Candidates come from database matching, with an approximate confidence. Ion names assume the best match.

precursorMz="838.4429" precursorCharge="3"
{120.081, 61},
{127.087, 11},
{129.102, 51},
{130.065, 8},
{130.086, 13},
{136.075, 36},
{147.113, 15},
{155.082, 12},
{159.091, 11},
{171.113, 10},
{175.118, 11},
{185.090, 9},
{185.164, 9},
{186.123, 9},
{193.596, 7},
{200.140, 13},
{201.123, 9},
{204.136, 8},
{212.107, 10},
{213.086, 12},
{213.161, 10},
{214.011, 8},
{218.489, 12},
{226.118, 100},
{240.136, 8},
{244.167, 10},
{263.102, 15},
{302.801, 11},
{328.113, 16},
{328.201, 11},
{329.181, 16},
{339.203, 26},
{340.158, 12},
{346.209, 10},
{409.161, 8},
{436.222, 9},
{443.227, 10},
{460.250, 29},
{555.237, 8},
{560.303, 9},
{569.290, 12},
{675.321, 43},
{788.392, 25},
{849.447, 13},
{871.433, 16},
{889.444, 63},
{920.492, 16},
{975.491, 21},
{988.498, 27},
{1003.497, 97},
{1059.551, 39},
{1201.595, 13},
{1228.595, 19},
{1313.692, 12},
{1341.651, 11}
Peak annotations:
* 147.113 = y1
* 346.209 = y3
* 460.250 = y4
* 988.498 = y9
* 1059.551 = y10
* 560.303 = b5
* 675.321 = b6
* 788.392 = b7
* 889.444 = b8
* 1003.497 = b9
* 1228.595 = b11
* 129.102 = y1-H2O
* 130.086 = y1-NH3
* 200.140 = y2-H2O
* 201.123 = y2-NH3
* 328.201 = y3-H2O
* 329.181 = y3-NH3
* 443.227 = y4-NH3
* 871.433 = b8-H2O
* 436.222 = b8-H2O(2+)
* 171.113 = int(AV)
* 226.118 = int(PQ)
* 339.203 = int(PQL)
* 120.081 = F immonium
Candidate: RAFANDLTNPQLIAVTDNVNQAK [99%]
Calculated monoisotopic mass: 2512.3034 Da | Mass error: +1.4 ppm | Explained intensity: 66% | From protein: GmrSD restriction endonucleases C-terminal domain-containing protein (AFUA_5G01420, Q4WE15) | Neutral mass: 2512.307 Da | Stretches of unproven order: R1-N5, P10-Q11, V15-V19, Q21-A22

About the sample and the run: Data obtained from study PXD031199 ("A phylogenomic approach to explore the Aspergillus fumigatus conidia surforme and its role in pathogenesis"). Experimental condition: material: conidial surface peptides (trypsin shaving); medium: potato dextrose agar. Digest: trypsin. The measurements were made on Q Exactive HF.